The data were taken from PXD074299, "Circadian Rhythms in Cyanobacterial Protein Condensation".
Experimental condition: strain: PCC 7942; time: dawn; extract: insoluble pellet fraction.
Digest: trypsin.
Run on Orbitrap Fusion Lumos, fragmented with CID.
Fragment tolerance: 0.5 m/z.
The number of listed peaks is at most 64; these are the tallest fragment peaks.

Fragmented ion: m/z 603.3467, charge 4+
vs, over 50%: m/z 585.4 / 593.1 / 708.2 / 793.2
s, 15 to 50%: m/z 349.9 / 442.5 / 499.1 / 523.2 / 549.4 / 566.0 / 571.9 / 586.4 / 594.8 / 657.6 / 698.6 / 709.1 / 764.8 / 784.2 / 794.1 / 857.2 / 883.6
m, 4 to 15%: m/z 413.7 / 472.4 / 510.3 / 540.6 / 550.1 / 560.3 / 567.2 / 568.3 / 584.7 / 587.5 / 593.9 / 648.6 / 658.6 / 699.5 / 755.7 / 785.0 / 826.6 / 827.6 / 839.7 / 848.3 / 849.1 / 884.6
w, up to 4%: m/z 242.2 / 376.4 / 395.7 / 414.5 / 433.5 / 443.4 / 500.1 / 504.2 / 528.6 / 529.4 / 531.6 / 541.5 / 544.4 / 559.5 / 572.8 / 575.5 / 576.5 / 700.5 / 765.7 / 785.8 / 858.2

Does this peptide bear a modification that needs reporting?
Yes, as follows: a TMT 6/10/11-plex tag on the N-terminus.

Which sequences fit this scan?
(tmt)-LEILQGLTEPITLYHLGDR
Assignment confidence: firm, 99%

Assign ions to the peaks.
544.4 → y9²⁺
593.1 → y10²⁺ +P
657.6 → y11²⁺ +E
708.2 → y12²⁺ +T
764.8 → y13²⁺ +L
793.2 → y14²⁺ +G
857.2 → y15²⁺ +Q
571.9 → y15³⁺
472.4 → b2 +(tmt)-LE
585.4 → b3 +I
698.6 → b4 +L
826.6 → b5 +Q
883.6 → b6 +G
499.1 → b7²⁺ +L
784.2 → y14-H2O²⁺
586.4 → b3 M+1
699.5 → b4 M+1
827.6 → b5 M+1
884.6 → b6 M+1

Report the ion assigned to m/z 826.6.
That's b5 at m/z 826.6, in other words the first 5 residues (LEILQ), charge 1+.

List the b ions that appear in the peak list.
b2, b3, b4, b5, b6 and b7.

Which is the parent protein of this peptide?
Threonine--tRNA ligase (thrS, Q31JY3), residues 111 to 129 (not unique: other genes encoding it, 1).